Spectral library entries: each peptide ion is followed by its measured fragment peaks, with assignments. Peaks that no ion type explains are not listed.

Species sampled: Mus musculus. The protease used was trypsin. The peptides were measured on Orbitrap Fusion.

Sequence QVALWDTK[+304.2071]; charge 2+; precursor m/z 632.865
  200.140;10000 <a(2)>
  552.369;9771 <y(2)>
  667.396;8247 <y(3)>
  299.172;7715 <b(3)>
  228.135;7134 <b(2)>
  281.162;6489 <b(3)-H2O>
  159.092;6182 <immonium W>
  451.321;4924 <y(1)>
  853.475;4473 <y(4)>
  210.124;3416 <b(2)-H2O>
  282.146;3218 <b(3)-NH3>
  394.246;1681 <b(4)-H2O>
  211.108;1573 <b(2)-NH3>
  966.559;1357 <y(5)>
  1037.595;1298 <y(6)>
  305.215;1290 <intact tag>
  302.115;892 <int. WD>
  272.177;877 <int. LW-CO>
  649.385;853 <y(3)-H2O>
  412.257;729 <b(4)>
  581.309;679 <b(5)-NH3>
  835.465;666 <y(4)-H2O>
  695.352;640 <b(6)-H2O>
  300.172;567 <int. LW>
  534.358;548 <y(2)-H2O>
  418.728;479 <y(4)-NH3 2+>
Confidence: 0.99

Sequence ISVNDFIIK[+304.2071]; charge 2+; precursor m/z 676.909
  564.405;10000 <y(2)>
  451.321;9272 <y(1)>
  377.146;4043 <int. NDF>
  230.078;2421 <int. ND>
  329.146;2207 <int. VND>
  201.124;1740 <b(2)>
  187.108;1724 <int. SV>
  120.081;1689 <immonium F>
  183.113;1484 <b(2)-H2O>
  159.113;1440 <int. SV-CO>
  824.558;1388 <y(4)>
  416.179;1195 <int. SVND>
  305.215;1043 <intact tag>
  282.182;1035 <b(3)-H2O>
  173.129;1029 <a(2)>
  939.585;764 <y(5)>
  214.119;751 <int. VN>
  261.160;742 <int. FI>
  233.165;684 <int. FI-CO>
  263.103;567 <int. DF>
  202.082;526 <int. ND-CO>
  490.230;471 <int. NDFI>
  301.152;421 <int. SVN>
  1053.628;370 <y(6)>
Confidence: 0.99

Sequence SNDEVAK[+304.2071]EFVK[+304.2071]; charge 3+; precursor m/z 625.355
  451.321;10000 <y(1)>
  550.390;8439 <y(2)>
  317.110;5693 <b(3)>
  305.215;5674 <intact tag>
  697.459;4671 <y(3)>
  504.348;4643 <int. AK[+304.2071]>
  245.077;4029 <int. DE>
  202.083;4006 <b(2)>
  665.426;3140 <y(6) 2+>
  300.083;2910 <b(3)-NH3>
  633.392;2724 <int. AK[+304.2071]E>
  826.502;2567 <y(4)>
  429.127;2330 <b(4)-NH3>
  428.143;2110 <b(4)-H2O>
  446.153;1850 <b(4)>
  230.078;1597 <int. ND>
  185.056;1560 <b(2)-NH3>
  603.418;1532 <int. VAK[+304.2071]>
  120.081;1378 <immonium F>
  359.121;1249 <int. NDE>
  562.353;1118 <int. K[+304.2071]E>
  732.461;1088 <int. EVAK[+304.2071]>
  299.100;1043 <b(3)-H2O>
  780.456;919 <int. AK[+304.2071]EF>
  808.490;866 <y(4)-H2O>
Confidence: 0.99

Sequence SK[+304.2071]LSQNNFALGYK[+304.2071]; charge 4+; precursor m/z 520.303
  451.322;10000 <y(1)>
  136.076;6914 <immonium Y>
  671.407;4365 <y(3)>
  120.081;3374 <immonium F>
  305.216;2644 <intact tag>
  633.427;1727 <b(3)>
  614.385;1660 <y(2)>
  502.333;941 <b(2)-H2O>
  216.099;911 <int. SQ>
  784.491;910 <y(4)>
  229.094;806 <int. NN>
  720.459;626 <b(4)>
  530.294;575 <b(7)-NH3 2+>
  376.163;542 <int. NNF>
  538.806;535 <b(7) 2+>
  307.697;501 <y(2) 2+>
  612.341;494 <b(8) 2+>
  848.518;472 <b(5)>
  243.110;373 <int. QN>
  262.120;356 <int. NF>
  605.433;318 <a(3)>
  198.088;316 <int. SQ-H2O>
  492.349;306 <a(2)>
  330.142;294 <int. SQN>
Confidence: 0.99

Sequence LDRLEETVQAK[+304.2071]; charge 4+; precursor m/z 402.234
  451.321;10000 <y(1)>
  305.216;6421 <intact tag>
  756.391;6353 <b(6)>
  839.428;5537 <b(7)-H2O>
  522.359;4819 <y(2)>
  627.348;4399 <b(5)>
  385.221;3633 <b(3)>
  857.438;3018 <b(7)>
  728.396;2605 <a(6)>
  829.442;2350 <a(7)>
  599.354;1760 <a(5)>
  514.264;1589 <int. DRLE>
  272.136;1360 <int. DR>
  368.194;1288 <b(3)-NH3>
  633.390;1245 <y(3)-NH3>
  498.305;1238 <b(4)>
  481.276;1118 <b(4)-NH3>
  229.119;1115 <b(2)>
Confidence: 0.99